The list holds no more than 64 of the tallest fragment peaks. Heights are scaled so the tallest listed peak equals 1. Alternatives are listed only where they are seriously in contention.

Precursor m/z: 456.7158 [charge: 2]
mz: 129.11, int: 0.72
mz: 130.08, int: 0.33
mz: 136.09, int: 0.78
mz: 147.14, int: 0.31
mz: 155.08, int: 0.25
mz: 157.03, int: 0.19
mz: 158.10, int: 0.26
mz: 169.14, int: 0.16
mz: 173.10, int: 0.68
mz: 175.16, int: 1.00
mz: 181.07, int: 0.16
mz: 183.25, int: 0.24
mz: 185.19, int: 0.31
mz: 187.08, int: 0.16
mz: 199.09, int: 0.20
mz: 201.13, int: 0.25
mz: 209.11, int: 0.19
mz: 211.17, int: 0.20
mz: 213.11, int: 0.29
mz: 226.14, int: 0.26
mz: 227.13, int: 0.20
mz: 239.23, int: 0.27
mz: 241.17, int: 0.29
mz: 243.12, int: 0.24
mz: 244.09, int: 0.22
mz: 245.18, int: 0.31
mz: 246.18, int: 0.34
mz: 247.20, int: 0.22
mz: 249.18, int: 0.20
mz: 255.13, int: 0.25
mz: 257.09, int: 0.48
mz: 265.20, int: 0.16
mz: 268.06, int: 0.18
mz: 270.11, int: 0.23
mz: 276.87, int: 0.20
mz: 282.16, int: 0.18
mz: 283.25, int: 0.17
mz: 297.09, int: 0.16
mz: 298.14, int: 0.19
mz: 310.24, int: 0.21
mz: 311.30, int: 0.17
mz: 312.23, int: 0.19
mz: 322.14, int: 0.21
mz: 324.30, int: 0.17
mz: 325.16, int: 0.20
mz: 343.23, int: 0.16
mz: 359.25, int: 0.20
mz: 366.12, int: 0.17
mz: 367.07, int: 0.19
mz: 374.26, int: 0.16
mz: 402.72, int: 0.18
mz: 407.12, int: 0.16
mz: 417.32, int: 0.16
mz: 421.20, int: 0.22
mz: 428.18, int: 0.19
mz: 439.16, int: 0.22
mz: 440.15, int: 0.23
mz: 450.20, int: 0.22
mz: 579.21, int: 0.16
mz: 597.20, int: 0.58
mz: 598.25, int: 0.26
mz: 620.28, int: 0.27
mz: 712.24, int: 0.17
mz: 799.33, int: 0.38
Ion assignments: 175.16 = y1 +R, 246.18 = y2 +A, 450.20 = y4 +GM[Oxidation], 597.20 = y5 +F, 712.24 = y6 +D, 799.33 = y7 +S, 201.13 = b2 +IS, 158.10 = y1-NH3, 298.14 = b3-H2O, 173.10 = a2, 598.25 = y5 isotope
Top candidate: ISDFGM[Oxidation]AR (60%) or ISDFGMSR (35%)
The evidence is split between these peptides.
Neutral mass: 911.417 Da

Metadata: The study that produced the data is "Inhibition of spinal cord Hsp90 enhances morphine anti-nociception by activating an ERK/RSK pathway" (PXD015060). The sample is from Mus musculus. Sample conditions: material: spinal cord lysate; extract: SDS-PAGE gel slice, in-gel trypsin digest. The instrument in this experiment was Orbitrap Fusion Lumos. The fragment scans are low resolution (about ±0.5 m/z).